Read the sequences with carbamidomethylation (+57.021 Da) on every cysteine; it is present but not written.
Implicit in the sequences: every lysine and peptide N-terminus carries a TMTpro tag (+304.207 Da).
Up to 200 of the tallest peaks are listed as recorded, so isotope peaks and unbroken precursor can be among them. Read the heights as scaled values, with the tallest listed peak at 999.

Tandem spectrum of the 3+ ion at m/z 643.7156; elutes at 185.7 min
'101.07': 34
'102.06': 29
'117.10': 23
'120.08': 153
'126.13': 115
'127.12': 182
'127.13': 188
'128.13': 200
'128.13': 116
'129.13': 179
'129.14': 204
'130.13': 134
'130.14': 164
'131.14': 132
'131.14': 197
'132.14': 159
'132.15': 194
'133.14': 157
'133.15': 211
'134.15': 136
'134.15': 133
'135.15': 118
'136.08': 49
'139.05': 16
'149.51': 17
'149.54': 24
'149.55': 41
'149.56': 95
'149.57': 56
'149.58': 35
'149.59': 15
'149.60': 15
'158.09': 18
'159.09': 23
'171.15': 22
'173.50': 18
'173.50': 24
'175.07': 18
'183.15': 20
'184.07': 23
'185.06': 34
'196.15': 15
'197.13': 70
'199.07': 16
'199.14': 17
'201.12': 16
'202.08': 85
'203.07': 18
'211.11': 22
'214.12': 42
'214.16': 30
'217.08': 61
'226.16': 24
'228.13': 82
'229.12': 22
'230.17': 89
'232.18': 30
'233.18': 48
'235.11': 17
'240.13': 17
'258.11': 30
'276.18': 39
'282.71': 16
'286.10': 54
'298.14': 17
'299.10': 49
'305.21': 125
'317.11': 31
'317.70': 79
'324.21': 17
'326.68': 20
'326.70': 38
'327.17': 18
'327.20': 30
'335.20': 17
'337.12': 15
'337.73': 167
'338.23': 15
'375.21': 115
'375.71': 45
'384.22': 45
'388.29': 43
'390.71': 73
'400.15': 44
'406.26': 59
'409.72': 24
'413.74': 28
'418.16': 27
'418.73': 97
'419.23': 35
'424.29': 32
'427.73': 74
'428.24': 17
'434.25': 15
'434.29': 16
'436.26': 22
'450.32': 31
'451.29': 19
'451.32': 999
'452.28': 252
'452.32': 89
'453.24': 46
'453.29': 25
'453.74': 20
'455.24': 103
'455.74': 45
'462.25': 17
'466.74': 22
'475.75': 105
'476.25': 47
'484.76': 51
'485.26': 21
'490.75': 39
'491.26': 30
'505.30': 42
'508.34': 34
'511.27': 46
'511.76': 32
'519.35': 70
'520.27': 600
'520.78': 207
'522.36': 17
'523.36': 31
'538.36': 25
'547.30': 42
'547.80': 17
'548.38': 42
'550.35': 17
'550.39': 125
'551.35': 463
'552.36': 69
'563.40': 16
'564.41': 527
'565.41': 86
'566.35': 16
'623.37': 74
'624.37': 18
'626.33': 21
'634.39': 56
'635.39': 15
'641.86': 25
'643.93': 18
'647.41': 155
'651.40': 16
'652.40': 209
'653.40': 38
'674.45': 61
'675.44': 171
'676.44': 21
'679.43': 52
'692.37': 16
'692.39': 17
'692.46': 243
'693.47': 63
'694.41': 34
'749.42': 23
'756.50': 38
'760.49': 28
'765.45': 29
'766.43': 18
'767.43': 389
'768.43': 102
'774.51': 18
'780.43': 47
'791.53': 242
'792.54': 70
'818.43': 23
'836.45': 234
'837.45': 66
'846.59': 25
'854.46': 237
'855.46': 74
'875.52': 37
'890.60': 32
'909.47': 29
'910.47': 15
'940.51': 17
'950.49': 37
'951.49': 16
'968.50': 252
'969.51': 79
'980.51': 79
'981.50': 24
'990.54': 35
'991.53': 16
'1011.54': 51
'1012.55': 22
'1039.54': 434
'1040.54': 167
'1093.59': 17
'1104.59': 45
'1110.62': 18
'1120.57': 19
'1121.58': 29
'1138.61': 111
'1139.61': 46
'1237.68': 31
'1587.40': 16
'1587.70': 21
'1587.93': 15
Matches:
1. FVTDSNAVVQLK (99%)
Precursor error: +1.1 ppm | Intensity explained: 66% | Source protein: Cytoskeleton-associated protein 5 (Ckap5, A2AGT5) | Protein positions: 56-67 | Taxon: Mus musculus
Interpreted peaks: 101.07 -> Q immonium, 120.08 -> F immonium, 126.13 -> tag reporter, 127.12 -> tag reporter, 127.13 -> tag reporter, 128.13 -> tag reporter, 128.13 -> tag reporter, 129.13 -> tag reporter, 129.14 -> tag reporter, 130.13 -> tag reporter, 130.14 -> tag reporter, 131.14 -> tag reporter, 131.14 -> tag reporter, 132.14 -> tag reporter, 132.15 -> tag reporter, 133.14 -> tag reporter, 133.15 -> tag reporter, 134.15 -> tag reporter, 134.15 -> tag reporter, 135.15 -> tag reporter, 171.15 -> internal VV-CO, 175.07 -> internal DS-CO, 184.07 -> internal SN-H2O, 185.06 -> internal DS-H2O, 199.07 -> internal TD-H2O, 199.14 -> internal VV, 201.12 -> internal VT, 202.08 -> internal SN, 203.07 -> internal DS, 217.08 -> internal TD, 226.16 -> y1(2+), 228.13 -> internal VQ, 282.71 -> y2(2+), 299.10 -> internal DSN-H2O, 305.21 -> cleaved tag, 317.11 -> internal DSN, 327.20 -> internal VVQ, 418.16 -> internal TDSN, 424.29 -> a1, 434.29 -> y1-NH3, 451.32 -> y1, 452.28 -> b1, 452.32 -> y1 isotope, 453.29 -> b1 isotope, 523.36 -> a2, 551.35 -> b2, 552.36 -> b2 isotope, 564.41 -> y2, 565.41 -> y2 isotope, 634.39 -> b3-H2O, 635.39 -> b3-H2O isotope, 652.40 -> b3, 653.40 -> b3 isotope, 674.45 -> y3-H2O, 675.44 -> y3-NH3, 676.44 -> y3-NH3 isotope, 692.46 -> y3, 693.47 -> y3 isotope, 749.42 -> b4-H2O, 767.43 -> b4, 768.43 -> b4 isotope, 774.51 -> y4-NH3, 791.53 -> y4, 792.54 -> y4 isotope, 836.45 -> b5-H2O, 837.45 -> b5-H2O isotope, 854.46 -> b5, 855.46 -> b5 isotope, 890.60 -> y5, 940.51 -> a6, 950.49 -> b6-H2O, 951.49 -> b6-H2O isotope, 968.50 -> b6, 969.51 -> b6 isotope, 1011.54 -> a7, 1012.55 -> a7 isotope, 1039.54 -> b7, 1040.54 -> b7 isotope, 1110.62 -> a8, 1121.58 -> b8-NH3, 1138.61 -> b8, 1139.61 -> b8 isotope, 1237.68 -> b9
Apparently also in the isolation window: EAFQEALAAAGDK, 3+, precursor 643.69. Ions: 505.30 -> b2, 566.35 -> y2, 623.37 -> y3, 694.41 -> y4, 765.45 -> y5, 780.43 -> b4, 909.47 -> b5, 980.51 -> b6, 1093.59 -> b7

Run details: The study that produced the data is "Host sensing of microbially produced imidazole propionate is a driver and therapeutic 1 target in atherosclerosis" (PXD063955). Sample organism: Mus musculus. Peptides were generated by digestion with trypsin. Acquisition: HCD on Orbitrap Fusion.